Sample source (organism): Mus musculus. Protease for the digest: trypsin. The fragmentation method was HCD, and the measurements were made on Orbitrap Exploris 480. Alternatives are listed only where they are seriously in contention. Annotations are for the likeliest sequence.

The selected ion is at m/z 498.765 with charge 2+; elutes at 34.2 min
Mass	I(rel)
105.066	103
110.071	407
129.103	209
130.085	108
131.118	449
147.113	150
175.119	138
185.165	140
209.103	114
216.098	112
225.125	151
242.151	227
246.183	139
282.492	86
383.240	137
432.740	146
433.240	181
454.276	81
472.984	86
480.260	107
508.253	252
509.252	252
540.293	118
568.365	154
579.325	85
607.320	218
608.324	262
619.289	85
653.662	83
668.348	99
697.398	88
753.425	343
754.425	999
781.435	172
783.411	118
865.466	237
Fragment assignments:
175.12: y1
540.29: y4
668.35: y5
781.44: y6
216.10: b2
110.07: imm. H
Best candidate: SQLQDLHR [95%]
PTMs: none | Monoisotopic mass: 995.5148 Da | Cleavages seen: 4 of 7 | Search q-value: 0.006 | Protein: Apoptotic protease-activating factor 1 (Apaf1, O88879) | Measured neutral mass: 995.515 Da